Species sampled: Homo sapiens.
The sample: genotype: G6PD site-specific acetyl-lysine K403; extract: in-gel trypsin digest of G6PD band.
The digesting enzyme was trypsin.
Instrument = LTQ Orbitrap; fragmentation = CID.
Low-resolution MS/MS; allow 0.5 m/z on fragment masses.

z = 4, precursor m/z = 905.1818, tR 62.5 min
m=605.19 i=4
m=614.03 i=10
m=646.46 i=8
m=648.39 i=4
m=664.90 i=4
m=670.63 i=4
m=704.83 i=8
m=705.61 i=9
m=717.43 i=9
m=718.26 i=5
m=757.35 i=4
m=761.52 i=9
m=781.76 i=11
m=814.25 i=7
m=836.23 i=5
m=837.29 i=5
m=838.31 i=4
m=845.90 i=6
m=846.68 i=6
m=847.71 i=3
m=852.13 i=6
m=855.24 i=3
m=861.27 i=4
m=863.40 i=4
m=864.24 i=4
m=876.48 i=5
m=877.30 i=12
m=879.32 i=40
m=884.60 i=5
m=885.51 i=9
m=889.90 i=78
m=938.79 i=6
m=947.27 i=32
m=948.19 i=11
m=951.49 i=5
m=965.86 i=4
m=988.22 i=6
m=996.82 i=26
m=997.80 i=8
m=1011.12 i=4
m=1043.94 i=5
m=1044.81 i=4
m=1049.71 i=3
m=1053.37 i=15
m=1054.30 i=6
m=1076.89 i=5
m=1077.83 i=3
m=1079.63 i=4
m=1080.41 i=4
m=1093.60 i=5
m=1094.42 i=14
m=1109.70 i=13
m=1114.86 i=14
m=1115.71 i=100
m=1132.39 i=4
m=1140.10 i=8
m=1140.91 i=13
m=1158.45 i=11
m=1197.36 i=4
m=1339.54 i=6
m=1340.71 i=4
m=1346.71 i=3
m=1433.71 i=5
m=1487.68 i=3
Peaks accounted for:
m/z 614.03: b10(2+)
m/z 646.46: y5
m/z 717.43: y13(2+)
m/z 761.52: y6
m/z 781.76: y14(2+)
m/z 845.90: y15(2+)
m/z 876.48: y7
m/z 889.90: y23(3+) or b15-H2O(2+)
m/z 947.27: y17(2+)
m/z 951.49: b8
m/z 996.82: y18(2+)
m/z 1053.37: y19(2+)
m/z 1079.63: b9
m/z 1140.10: y20(2+)
m/z 1339.54: b11
m/z 1340.71: b11 iso1
m/z 1433.71: y13
Proposed peptide: DVMQNHLLQM[+15.9949]LC[+71.0371]LVAMEKPASTNSDDVRDEK, high, 85% / anything else, very low, 15%
Modified residues: oxidation on M10 and propionamide on C12; Theoretical neutral mass: 3616.6994 Da; Cleavages seen: 13 of 30; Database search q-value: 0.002; Protein match: Glucose-6-phosphate 1-dehydrogenase (G6PD, P11413); Location: 258-288; Taxon: Homo sapiens; Measured neutral mass: 3616.698 Da; Order not shown by the fragments: D1-L8, A15-M16, P19-S24, V27-K31